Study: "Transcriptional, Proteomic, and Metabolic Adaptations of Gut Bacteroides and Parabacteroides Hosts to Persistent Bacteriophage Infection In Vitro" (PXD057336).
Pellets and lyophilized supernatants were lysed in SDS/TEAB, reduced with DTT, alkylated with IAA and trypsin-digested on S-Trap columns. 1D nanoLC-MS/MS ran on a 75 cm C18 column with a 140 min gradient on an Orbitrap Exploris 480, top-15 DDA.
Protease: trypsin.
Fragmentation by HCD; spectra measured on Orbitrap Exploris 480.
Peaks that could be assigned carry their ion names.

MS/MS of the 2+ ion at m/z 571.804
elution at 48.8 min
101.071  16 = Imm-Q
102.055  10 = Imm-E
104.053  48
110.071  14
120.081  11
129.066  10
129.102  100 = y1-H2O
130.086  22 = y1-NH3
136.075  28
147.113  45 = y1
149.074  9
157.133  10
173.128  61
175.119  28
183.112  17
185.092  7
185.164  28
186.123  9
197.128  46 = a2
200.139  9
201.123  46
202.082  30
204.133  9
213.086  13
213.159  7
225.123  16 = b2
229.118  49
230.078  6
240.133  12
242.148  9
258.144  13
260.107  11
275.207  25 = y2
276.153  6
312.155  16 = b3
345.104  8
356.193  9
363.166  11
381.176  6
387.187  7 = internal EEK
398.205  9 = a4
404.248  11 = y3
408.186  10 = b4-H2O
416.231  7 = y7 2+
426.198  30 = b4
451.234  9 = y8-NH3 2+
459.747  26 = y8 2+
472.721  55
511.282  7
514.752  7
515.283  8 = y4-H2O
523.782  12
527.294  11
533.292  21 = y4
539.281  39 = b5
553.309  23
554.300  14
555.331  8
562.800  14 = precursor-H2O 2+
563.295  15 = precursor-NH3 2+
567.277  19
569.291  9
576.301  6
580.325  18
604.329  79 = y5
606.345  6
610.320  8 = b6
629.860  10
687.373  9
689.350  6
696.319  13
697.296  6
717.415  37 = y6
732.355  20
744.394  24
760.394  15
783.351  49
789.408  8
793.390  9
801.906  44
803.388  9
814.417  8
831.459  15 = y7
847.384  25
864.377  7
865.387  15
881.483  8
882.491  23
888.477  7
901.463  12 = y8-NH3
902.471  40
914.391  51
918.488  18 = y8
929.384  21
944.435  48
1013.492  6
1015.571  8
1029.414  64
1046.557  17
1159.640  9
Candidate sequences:
- (pyro)-QISNLAEEKK (confidence 0.99)
PTMs: cyclisation to pyroglutamate on the N-terminus; Formula: C49H83N13O18; Explained intensity: 34%; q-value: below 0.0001; Precursor neutral mass: 1141.593 Da; Order taken from the database: Q1-I2
Probable co-eluting peptide: IDMSEYQEK [z=2] - b2 229.118, y2 276.153, y4 567.277, y5 696.319, y6 783.351, y7 914.391, y8 1029.414